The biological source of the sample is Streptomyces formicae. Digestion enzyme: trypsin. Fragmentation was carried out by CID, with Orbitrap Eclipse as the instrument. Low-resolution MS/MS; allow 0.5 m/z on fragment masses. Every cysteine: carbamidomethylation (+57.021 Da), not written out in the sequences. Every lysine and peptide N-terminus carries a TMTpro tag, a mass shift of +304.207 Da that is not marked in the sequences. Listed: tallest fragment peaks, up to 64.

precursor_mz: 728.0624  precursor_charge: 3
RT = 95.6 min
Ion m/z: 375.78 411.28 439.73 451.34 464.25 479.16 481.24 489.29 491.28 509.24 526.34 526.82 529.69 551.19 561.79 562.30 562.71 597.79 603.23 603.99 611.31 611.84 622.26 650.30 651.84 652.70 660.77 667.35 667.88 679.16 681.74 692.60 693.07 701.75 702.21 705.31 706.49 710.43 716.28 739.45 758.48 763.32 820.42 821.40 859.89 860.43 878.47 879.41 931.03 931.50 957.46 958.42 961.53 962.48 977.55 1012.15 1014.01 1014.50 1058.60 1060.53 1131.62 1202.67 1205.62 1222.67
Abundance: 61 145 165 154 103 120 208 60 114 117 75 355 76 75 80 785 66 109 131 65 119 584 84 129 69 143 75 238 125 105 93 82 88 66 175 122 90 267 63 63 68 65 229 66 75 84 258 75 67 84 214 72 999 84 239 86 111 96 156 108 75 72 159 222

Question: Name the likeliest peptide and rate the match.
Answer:
  FGLQAGVFTHDLQAAFR (99%)

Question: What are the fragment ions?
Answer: 878.47 (b6), 977.55 (b7), 820.42 (y7), 957.46 (y8), 481.24 (a2), 1205.62 (y10), 1058.60 (y9), 652.70 (y11^2), 603.23 (y10^2), 705.31 (y6), 479.16 (y8^2), 509.24 (b2), 491.28 (b2-H2O), 464.25 (y4), 681.74 (b10^2 or y12^2), 622.26 (b3), 529.69 (y9^2), 859.89 (b13^2), 879.41 (b6 M+1), 958.42 (y8 M+1), 931.03 (b15^2), 739.45 (b11^2)

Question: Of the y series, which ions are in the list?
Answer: y4, y6, y7, y8, y9, y10 and y11.

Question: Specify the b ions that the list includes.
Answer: b2, b3, b6, b7, b11, b13 and b15.

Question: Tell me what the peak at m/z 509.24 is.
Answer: The peak at m/z 509.24 comes from b2, that is, the first 2 residues (FG), charge 1+.

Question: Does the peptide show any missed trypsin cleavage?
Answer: None were missed.